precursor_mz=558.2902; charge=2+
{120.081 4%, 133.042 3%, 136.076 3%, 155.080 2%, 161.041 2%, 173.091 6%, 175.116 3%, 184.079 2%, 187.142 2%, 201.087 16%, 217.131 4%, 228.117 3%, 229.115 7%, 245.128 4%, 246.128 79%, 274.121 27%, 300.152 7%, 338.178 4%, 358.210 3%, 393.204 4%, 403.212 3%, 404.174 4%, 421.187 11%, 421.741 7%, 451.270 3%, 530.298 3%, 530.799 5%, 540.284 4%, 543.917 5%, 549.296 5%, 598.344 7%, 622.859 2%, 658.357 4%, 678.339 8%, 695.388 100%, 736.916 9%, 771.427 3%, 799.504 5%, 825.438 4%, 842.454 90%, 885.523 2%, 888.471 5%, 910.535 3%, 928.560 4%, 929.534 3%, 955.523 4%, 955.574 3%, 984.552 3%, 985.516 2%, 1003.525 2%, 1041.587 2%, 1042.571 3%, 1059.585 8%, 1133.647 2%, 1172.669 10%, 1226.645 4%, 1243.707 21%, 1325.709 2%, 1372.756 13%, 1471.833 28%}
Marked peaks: [(120.081, "imm(F)"), (133.042, "a1+"), (136.076, "imm(Y)"), (175.116, "y1+"), (217.131, "FP-CO internal"), (245.128, "FP internal"), (246.128, "a2+"), (274.121, "b2+"), (338.178, "y2+"), (358.210, "IFP internal"), (421.187, "b3+"), (451.270, "y3+"), (598.344, "y4+"), (695.388, "y5+"), (825.438, "y6-NH3+"), (842.454, "y6+"), (955.523, "y7+")]
Sequence: C[+57.0215]IFPFLYR
Match probability: 0.99
PTMs: carbamidomethylation on C1 | Molecular formula: C55H78N12O11S | Calculated mass: 1114.5634 Da | Precursor mass error: +2.2 ppm | Intensity explained: 60% | Cleavages seen: 7 of 7 | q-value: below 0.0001 | From protein: Fibronectin type-II domain-containing protein (A0A8W4FFK4) | Taxon: Sus scrofa | Measured neutral mass: 1114.566 Da | Stretches of unproven order: none

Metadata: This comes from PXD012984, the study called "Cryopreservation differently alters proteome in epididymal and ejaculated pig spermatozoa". The material is from Sus scrofa domesticus. Conditions of this sample: material: spermatozoa. Digestion was done with trypsin. Spectra were acquired on TripleTOF 5600.